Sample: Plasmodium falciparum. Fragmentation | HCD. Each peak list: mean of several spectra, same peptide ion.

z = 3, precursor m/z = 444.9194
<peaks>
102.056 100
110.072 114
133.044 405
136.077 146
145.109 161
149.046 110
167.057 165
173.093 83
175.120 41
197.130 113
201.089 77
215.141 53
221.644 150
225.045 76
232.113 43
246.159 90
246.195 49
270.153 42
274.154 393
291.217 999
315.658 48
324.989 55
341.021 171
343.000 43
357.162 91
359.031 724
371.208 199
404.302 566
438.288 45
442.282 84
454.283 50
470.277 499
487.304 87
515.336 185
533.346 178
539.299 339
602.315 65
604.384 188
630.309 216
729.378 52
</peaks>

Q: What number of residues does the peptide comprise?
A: 9 residues long.

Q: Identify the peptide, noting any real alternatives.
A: {"[iTRAQ4plex]-EPVC[Carbamidomethyl]VAELK[iTRAQ4plex]": 0.99}

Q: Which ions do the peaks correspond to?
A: y1 291.217 | y2 404.302 | y3 533.346 | y4 604.384 | b1 274.154 | b2 371.208 | b3 470.277 | b4 630.309 | b5 729.378 | y3-H2O 515.336 | a1 246.159 | a3 442.282 | a4 602.315 | internal AE-CO 173.093 | internal PV 197.130 | internal AE 201.089 | internal PVC[Carbamidomethyl] 357.162 | immonium E 102.056 | immonium C(cam) 133.044 | tag ion 145.109

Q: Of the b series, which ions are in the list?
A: b1, b2, b3, b4 and b5.